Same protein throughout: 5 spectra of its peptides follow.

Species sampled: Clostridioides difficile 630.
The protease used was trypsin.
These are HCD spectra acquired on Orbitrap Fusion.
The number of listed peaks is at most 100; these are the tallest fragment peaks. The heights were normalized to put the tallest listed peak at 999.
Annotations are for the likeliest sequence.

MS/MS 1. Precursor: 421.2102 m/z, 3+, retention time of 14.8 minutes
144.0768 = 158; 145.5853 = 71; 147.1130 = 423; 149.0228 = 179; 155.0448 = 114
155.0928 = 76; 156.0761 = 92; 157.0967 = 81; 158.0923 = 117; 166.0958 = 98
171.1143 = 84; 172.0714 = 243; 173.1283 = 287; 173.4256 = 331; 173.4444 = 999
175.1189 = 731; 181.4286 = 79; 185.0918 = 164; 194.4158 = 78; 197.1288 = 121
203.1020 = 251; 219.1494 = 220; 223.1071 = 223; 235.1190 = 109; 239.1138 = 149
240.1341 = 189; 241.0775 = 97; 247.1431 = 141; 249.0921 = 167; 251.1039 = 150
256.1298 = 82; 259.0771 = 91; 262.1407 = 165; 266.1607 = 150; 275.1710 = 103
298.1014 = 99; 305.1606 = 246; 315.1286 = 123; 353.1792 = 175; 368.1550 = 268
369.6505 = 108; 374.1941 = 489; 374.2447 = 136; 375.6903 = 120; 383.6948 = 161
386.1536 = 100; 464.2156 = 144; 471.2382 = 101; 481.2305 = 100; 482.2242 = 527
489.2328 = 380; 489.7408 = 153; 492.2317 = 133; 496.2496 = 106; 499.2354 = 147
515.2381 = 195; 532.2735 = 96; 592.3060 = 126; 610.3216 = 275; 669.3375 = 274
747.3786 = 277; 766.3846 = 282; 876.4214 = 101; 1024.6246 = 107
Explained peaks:
- y1 +K, 147.1130
- y2 +D, 262.1407
- y4 +GY, 482.2242
- y5 +K, 610.3216
- y6 +H, 747.3786
- y6^2, 374.1941
- y7 +E, 876.4214
- y8^2 +T, 489.2328
- b2 +NG, 172.0714
- b5 +ITE, 515.2381
- y4-H2O, 464.2156
- y5-H2O, 592.3060
- b2-NH3, 155.0448
- b9-NH3^2, 492.2317
- a2, 144.0768
- internal-TEH, 368.1550
- internal-TEHK, 496.2496
ID: NGITEHKGYDK (99%)

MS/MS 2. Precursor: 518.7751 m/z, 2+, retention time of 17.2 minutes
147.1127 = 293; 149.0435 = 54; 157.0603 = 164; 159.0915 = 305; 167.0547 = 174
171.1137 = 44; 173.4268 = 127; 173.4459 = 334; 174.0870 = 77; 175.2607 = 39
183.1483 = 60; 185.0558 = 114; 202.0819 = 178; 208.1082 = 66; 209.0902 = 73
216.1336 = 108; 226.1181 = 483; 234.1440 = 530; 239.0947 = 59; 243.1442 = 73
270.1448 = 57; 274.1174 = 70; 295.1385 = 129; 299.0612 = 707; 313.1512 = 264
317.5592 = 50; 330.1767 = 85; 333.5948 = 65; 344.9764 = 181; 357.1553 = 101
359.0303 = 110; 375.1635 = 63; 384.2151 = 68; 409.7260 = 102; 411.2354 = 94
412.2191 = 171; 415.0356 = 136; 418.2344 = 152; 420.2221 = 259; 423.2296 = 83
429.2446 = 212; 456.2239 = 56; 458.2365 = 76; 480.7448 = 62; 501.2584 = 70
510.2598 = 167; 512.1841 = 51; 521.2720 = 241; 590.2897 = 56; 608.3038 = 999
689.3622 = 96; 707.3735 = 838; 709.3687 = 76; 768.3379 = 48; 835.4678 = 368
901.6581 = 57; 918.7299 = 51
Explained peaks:
- y1 +K, 147.1127
- y2 +S, 234.1440
- y3 +W, 420.2221
- y4 +T, 521.2720
- y5 +S, 608.3038
- y6 +V, 707.3735
- y7 +K, 835.4678
- y7^2, 418.2344
- b2 +SN, 202.0819
- b3 +K, 330.1767
- b4 +V, 429.2446
- y2-H2O, 216.1336
- y5-H2O, 590.2897
- y6-H2O, 689.3622
- y7-NH3^2, 409.7260
- b2-NH3, 185.0558
- b3-NH3, 313.1512
- b4-H2O, 411.2354
- b4-NH3, 412.2191
- a2, 174.0870
- precursor-NH3^2, 510.2598
- internal-NK, 243.1442
- internal-WS, 274.1174
- internal-STW-H2O, 357.1553
- internal-STW, 375.1635
- Imm-W, 159.0915
ID: SNKVSTWSK (99%)

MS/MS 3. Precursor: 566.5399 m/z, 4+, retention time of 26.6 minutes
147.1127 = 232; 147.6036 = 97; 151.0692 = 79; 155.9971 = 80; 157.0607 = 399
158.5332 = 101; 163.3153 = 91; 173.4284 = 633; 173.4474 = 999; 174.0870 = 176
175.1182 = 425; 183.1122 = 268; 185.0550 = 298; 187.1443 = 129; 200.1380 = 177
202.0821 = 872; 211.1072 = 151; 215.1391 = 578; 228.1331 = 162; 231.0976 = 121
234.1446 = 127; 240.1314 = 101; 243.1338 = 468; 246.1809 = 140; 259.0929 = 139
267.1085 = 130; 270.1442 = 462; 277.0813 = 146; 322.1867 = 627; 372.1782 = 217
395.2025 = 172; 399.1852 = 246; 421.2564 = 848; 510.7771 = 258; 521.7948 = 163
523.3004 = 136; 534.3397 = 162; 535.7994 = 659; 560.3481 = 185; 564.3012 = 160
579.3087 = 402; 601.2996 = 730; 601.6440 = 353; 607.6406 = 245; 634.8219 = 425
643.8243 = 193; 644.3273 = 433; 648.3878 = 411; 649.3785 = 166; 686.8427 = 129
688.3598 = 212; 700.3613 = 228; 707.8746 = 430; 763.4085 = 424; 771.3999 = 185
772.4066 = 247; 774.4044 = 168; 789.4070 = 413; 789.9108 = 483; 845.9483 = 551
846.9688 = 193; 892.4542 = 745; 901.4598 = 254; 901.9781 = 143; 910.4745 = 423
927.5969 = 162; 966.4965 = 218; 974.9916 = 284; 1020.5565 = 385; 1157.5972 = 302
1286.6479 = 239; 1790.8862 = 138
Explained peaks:
- y1 +R, 175.1182
- y2 +F, 322.1867
- y3 +V, 421.2564
- y4 +L, 534.3397
- y5 +N, 648.3878
- y6 +D, 763.4085
- y7 +E, 892.4542
- y8 +K, 1020.5565
- y8^2, 510.7771
- y9 +H, 1157.5972
- y9^2, 579.3087
- y10 +E, 1286.6479
- y10^2, 643.8243
- y11^2 +K, 707.8746
- y12^2 +Y, 789.4070
- y13^2 +L, 845.9483
- y13^3, 564.3012
- y14^2 +E, 910.4745
- y15^2 +E, 974.9916
- b2 +SN, 202.0821
- y10-H2O^2, 634.8219
- y14-H2O^2, 901.4598
- b2-NH3, 185.0550
- a2, 174.0870
- internal-NL-CO, 200.1380
- internal-LE-CO, 215.1391
- internal-NL, 228.1331
- internal-EE-CO, 231.0976
- internal-LE, 243.1338
- internal-EE, 259.0929
- internal-EH, 267.1085
- internal-LEE, 372.1782
- internal-KEH, 395.2025
- internal-KEHK, 523.3004
- y12^2 13C, 789.9108
ID: SNLEELYKEHKEDNLVFR (99%)

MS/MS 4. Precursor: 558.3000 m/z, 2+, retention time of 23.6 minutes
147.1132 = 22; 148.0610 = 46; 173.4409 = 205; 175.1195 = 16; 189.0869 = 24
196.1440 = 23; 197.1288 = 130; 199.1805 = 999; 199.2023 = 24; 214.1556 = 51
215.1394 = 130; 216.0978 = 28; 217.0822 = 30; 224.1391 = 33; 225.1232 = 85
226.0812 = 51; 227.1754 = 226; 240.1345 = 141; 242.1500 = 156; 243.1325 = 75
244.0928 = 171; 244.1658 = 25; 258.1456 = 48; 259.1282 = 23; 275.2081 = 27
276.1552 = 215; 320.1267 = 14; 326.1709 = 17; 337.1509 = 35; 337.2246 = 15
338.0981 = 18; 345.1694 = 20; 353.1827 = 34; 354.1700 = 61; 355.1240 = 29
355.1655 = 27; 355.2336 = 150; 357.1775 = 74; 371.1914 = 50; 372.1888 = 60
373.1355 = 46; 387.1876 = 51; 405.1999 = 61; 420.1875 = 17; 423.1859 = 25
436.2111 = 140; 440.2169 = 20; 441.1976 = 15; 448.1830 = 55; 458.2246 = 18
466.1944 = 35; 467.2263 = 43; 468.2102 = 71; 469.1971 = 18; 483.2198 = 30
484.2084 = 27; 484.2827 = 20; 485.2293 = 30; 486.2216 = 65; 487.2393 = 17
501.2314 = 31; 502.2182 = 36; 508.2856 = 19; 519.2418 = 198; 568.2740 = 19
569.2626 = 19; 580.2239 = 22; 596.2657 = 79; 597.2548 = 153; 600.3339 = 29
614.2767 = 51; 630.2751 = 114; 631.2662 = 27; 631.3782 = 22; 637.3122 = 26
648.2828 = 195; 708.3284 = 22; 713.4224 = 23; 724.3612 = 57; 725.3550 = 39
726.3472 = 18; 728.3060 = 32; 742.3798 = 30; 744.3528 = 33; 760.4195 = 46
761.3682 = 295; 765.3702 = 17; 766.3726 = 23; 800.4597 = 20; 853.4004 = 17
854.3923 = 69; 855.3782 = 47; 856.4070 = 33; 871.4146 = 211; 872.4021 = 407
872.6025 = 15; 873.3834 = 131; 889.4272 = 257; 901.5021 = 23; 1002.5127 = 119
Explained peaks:
- y1 +E, 148.0610
- y2 +K, 276.1552
- y3 +E, 405.1999
- y4 +N, 519.2418
- y5 +E, 648.2828
- y6 +L, 761.3682
- y7 +Q, 889.4272
- y8 +I, 1002.5127
- b2 +II, 227.1754
- b3 +Q, 355.2336
- y2-H2O, 258.1456
- y2-NH3, 259.1282
- y3-H2O, 387.1876
- y4-H2O, 501.2314
- y4-NH3, 502.2182
- y5-H2O, 630.2751
- y7-H2O, 871.4146
- y7-NH3, 872.4021
- y7-H2O^2, 436.2111
- b3-H2O, 337.2246
- a2, 199.1805
- internal-IQ-CO, 214.1556
- internal-LE-CO, 215.1394
- internal-EN-CO, 216.0978
- internal-LE-H2O, 225.1232
- internal-EN-H2O, 226.0812
- internal-IQ, 242.1500
- internal-LE, 243.1325
- internal-EN, 244.0928
- internal-QLE-H2O, 353.1827
- internal-ENE-H2O, 355.1240
- internal-LEN, 357.1775
- internal-QLE, 371.1914
- internal-NEK, 372.1888
- internal-ENE, 373.1355
- internal-LENE, 486.2216
ID: IIQLENEKE (99%)

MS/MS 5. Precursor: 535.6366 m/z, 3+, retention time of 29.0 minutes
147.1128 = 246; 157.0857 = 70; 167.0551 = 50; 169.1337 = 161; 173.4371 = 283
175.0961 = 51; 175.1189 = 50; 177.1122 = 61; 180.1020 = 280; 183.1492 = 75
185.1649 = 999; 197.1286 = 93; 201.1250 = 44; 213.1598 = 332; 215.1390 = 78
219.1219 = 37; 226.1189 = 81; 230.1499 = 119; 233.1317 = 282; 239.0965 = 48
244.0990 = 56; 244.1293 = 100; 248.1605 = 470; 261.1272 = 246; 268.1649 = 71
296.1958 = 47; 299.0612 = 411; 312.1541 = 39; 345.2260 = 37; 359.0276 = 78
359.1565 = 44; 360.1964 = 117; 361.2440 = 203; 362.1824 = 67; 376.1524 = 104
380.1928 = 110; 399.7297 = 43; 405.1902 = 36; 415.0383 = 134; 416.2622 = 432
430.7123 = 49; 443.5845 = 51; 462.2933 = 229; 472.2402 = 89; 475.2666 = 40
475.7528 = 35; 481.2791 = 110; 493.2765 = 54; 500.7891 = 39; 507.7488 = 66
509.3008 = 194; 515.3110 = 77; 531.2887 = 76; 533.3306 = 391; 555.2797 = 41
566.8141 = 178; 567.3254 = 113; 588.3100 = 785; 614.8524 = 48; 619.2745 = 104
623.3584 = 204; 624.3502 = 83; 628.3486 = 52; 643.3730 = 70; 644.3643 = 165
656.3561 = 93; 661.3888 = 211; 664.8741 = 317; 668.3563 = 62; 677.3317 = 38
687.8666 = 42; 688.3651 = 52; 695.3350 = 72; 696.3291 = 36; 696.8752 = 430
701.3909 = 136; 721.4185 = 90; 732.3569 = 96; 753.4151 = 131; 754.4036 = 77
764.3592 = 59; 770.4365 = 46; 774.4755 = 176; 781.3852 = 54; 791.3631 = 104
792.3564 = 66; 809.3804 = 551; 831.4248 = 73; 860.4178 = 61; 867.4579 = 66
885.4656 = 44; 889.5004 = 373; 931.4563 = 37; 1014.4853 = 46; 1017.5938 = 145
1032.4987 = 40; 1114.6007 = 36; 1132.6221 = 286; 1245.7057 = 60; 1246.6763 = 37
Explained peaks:
- y1 +K, 147.1128
- y2 +T, 248.1605
- y3 +L, 361.2440
- y4 +T, 462.2933
- y5 +A, 533.3306
- y6 +Q, 661.3888
- y7 +L, 774.4755
- y8 +D, 889.5004
- y9 +K, 1017.5938
- y9^2, 509.3008
- y10 +D, 1132.6221
- y10^2, 566.8141
- y11 +I, 1245.7057
- y11^2, 623.3584
- y12^2 +M(ox), 696.8752
- y13^2 +L, 753.4151
- b2 +VL, 213.1598
- b3 +M(ox), 360.1964
- b5 +ID, 588.3100
- b7 +KD, 831.4248
- y2-H2O, 230.1499
- y6-H2O, 643.3730
- y6-NH3, 644.3643
- y9-NH3^2, 500.7891
- y12-CH4SO^2, 664.8741
- y12-H2O^2, 687.8666
- y12-NH3^2, 688.3651
- y13-CH4SO^2, 721.4185
- b3-CH4SO, 296.1958
- a2, 185.1649
- internal-TL-H2O, 197.1286
- internal-TL, 215.1390
- internal-LM(ox)-CO, 233.1317
- internal-DK, 244.1293
- internal-LM(ox), 261.1272
- internal-DKD, 359.1565
- internal-M(ox)ID, 376.1524
- internal-IDKD, 472.2402
ID: VLM(ox)IDKDLQATLTK (99%)

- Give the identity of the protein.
  Hydrolase (CD630_20080, Q187X6).

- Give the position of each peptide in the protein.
  VLMIDKDLQATLTK (68-81), SNLEELYKEHKEDNLVFR (231-248), SNKVSTWSK (254-262), NGITEHKGYDK (263-273), IIQLENEKE (290-298).

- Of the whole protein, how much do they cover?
  Residues covered: 61; residues in the protein: 298; coverage: 20%.